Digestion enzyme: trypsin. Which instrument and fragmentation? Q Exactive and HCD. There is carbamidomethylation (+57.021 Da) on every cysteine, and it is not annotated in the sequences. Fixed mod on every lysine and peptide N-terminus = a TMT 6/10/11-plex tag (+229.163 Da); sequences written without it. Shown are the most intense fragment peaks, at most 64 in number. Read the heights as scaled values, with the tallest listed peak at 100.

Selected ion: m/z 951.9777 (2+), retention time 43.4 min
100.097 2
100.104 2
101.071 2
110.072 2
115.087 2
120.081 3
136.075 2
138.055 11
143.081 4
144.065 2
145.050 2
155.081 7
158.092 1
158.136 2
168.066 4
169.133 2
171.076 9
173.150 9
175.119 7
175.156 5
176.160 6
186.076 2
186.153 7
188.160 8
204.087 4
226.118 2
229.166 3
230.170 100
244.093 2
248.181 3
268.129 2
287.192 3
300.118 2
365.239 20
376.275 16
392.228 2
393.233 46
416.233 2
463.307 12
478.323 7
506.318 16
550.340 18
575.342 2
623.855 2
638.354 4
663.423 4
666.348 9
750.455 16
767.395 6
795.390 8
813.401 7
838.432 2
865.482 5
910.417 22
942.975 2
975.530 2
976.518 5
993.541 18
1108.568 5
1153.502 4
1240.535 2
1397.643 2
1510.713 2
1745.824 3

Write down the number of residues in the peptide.
It has 12 residues.

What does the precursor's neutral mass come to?
Take the m/z, subtract 1.00728, multiply what remains by 2, and you get 1901.941 Da.

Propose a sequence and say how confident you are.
{"YICEN(deam)QDSISSK": "99%"}

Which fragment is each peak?
101.07 [immonium Q], 136.08 [immonium Y], 230.17 [tag ion], 244.09 [int(N(deam)Q)], 365.24 [a1], 376.28 [y1], 393.23 [b1], 463.31 [y2], 478.32 [a2], 506.32 [b2], 550.34 [y3], 638.35 [a3], 663.42 [y4], 666.35 [b3], 750.46 [y5], 767.40 [a4], 795.39 [b4], 865.48 [y6], 910.42 [b5], 942.98 [precursor-18^2], 975.53 [y7-18], 976.52 [y7-17], 993.54 [y7], 1108.57 [y8], 1153.50 [b7], 1240.54 [b8], 1397.64 [y10], 1510.71 [y11]